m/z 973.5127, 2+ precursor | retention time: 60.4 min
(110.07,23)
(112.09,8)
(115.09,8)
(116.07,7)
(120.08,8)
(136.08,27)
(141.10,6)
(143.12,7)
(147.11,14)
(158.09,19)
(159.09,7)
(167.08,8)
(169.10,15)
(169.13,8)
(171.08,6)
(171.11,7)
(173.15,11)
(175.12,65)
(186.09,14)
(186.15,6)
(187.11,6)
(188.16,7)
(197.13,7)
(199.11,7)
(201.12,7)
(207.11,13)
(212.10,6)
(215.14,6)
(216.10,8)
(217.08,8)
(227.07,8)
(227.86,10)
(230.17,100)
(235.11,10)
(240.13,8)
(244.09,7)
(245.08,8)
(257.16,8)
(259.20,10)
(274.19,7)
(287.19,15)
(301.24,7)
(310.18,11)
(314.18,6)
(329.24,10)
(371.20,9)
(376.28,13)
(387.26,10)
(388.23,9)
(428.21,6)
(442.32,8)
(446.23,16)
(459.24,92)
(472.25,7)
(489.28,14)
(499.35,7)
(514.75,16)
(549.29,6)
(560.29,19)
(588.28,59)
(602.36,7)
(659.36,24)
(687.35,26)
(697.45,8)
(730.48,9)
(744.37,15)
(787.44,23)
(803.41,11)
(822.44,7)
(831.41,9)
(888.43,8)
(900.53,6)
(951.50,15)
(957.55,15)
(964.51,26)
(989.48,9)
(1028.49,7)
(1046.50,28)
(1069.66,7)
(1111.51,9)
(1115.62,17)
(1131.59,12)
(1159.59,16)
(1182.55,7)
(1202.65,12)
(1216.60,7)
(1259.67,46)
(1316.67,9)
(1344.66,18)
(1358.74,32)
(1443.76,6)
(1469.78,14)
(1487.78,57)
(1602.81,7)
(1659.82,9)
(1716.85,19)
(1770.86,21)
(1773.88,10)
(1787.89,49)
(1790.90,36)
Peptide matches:
1. [TMT6plex]-GGDEVGSGTGIGQITGGVR 99%
Modified residues: a TMT 6/10/11-plex tag on the N-terminus | Formula: C77[13C]4H137N24[15N]O30 | Calculated mass: 1945.0068 Da | Precursor mass error: +2.1 ppm | Share of listed intensity explained: 65% | Bond coverage: 17 of 18 | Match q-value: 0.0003 | Source protein: Mitochondrial-processing peptidase subunit alpha (Mppa, Q7K3W2) | Protein positions: 32-50 | Taxon: Drosophila melanogaster | Observed mass: 1945.011 Da
Peak assignments:
imm R-NH3: 112.09
int GI-CO: 143.12
y1-NH3: 158.09
int GI: 171.11
y1: 175.12
int GQ: 186.09
int IT-H2O: 197.13
int IT: 215.14
int GTG: 216.10
int DE-CO: 217.08
int DE-H2O: 227.07
whole tag: 230.17
int DE: 245.08
y2-NH3: 257.16
a1: 259.20
y2: 274.19
b1: 287.19
y3-NH3: 314.18
y4-NH3: 371.20
y4: 388.23
b3: 459.24
y5-NH3: 472.25
y5: 489.28
a4: 560.29
b4: 588.28
y6: 602.36
a5: 659.36
b5: 687.35
b6: 744.37
y8: 787.44
a7: 803.41
b7: 831.41
b8: 888.43
y9: 900.53
y10: 957.55
precursor-H2O++: 964.51
b9: 989.48
b10-H2O: 1028.49
b10: 1046.50
y12: 1115.62
a11: 1131.59
b11: 1159.59
y13: 1202.65
b12: 1216.60
y14: 1259.67
a13: 1316.67
b13: 1344.66
y15: 1358.74
y16-H2O: 1469.78
y16: 1487.78
y17: 1602.81
y18: 1659.82

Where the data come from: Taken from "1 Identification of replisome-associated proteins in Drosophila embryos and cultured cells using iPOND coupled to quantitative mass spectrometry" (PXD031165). Species: Drosophila melanogaster. Conditions of this sample: extract: iPOND streptavidin pull-down of EdU-labelled nascent chromatin; multiplexed conditions: EdU pulse and thymidine chase replicates. Digestion: trypsin. Acquired with HCD fragmentation.